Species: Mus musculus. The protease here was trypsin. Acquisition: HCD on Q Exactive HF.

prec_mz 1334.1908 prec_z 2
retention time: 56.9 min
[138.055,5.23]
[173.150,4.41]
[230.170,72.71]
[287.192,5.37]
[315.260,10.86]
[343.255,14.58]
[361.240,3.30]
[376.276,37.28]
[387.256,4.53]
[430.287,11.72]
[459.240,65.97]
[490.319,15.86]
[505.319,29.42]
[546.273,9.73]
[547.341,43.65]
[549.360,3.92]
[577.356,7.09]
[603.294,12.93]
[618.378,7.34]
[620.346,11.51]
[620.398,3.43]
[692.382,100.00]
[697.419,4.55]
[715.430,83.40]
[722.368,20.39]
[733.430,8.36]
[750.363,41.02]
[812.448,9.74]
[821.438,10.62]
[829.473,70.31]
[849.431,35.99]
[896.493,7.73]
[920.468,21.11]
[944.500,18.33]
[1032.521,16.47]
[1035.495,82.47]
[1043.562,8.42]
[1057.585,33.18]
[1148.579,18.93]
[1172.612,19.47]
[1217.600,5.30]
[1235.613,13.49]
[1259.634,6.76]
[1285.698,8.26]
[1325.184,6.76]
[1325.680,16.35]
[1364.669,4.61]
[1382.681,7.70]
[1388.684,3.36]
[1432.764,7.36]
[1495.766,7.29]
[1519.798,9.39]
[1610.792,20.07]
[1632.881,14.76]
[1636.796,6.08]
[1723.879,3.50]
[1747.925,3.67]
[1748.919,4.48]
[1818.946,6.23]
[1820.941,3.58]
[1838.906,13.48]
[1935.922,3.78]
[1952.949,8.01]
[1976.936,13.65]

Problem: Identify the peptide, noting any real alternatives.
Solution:
1. [TMT6plex]-GGDSGFVADLSFLDLDNPAGNK[TMT6plex], 0.99

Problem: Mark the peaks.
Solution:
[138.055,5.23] [none]
[173.150,4.41] [none]
[230.170,72.71] [intact tag]
[287.192,5.37] [b1]
[315.260,10.86] [none]
[343.255,14.58] [none]
[361.240,3.30] [none]
[376.276,37.28] [y1]
[387.256,4.53] [none]
[430.287,11.72] [none]
[459.240,65.97] [b3]
[490.319,15.86] [y2]
[505.319,29.42] [none]
[546.273,9.73] [b4]
[547.341,43.65] [y3]
[549.360,3.92] [none]
[577.356,7.09] [none]
[603.294,12.93] [b5]
[618.378,7.34] [y4]
[620.346,11.51] [none]
[620.398,3.43] [none]
[692.382,100.00] [none]
[697.419,4.55] [none]
[715.430,83.40] [y5]
[722.368,20.39] [a6]
[733.430,8.36] [none]
[750.363,41.02] [b6]
[812.448,9.74] [y6-NH3]
[821.438,10.62] [a7]
[829.473,70.31] [y6]
[849.431,35.99] [b7]
[896.493,7.73] [none]
[920.468,21.11] [b8]
[944.500,18.33] [y7]
[1032.521,16.47] [none]
[1035.495,82.47] [b9]
[1043.562,8.42] [none]
[1057.585,33.18] [y8]
[1148.579,18.93] [b10]
[1172.612,19.47] [y9]
[1217.600,5.30] [b11-H2O]
[1235.613,13.49] [b11]
[1259.634,6.76] [none]
[1285.698,8.26] [y10]
[1325.184,6.76] [prec-H2O^2]
[1325.680,16.35] [prec-NH3^2]
[1364.669,4.61] [b12-H2O]
[1382.681,7.70] [b12]
[1388.684,3.36] [none]
[1432.764,7.36] [y11]
[1495.766,7.29] [b13]
[1519.798,9.39] [y12]
[1610.792,20.07] [b14]
[1632.881,14.76] [y13]
[1636.796,6.08] [none]
[1723.879,3.50] [b15]
[1747.925,3.67] [none]
[1748.919,4.48] [none]
[1818.946,6.23] [y15]
[1820.941,3.58] [none]
[1838.906,13.48] [b16]
[1935.922,3.78] [b17-NH3]
[1952.949,8.01] [b17]
[1976.936,13.65] [none]

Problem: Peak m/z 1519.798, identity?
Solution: The identity of the m/z 1519.798 peak is y12: the last 12 residues (SFLDLDNPAGNK), charge 1+.

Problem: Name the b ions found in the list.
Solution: b1, b3, b4, b5, b6, b7, b8, b9, b10, b11, b12, b13, b14, b15, b16 and b17.

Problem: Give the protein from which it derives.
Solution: Complement component C7 (C7, D3YXF5), residues 379 to 400.

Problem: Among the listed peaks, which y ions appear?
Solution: y1, y2, y3, y4, y5, y6, y7, y8, y9, y10, y11, y12, y13 and y15.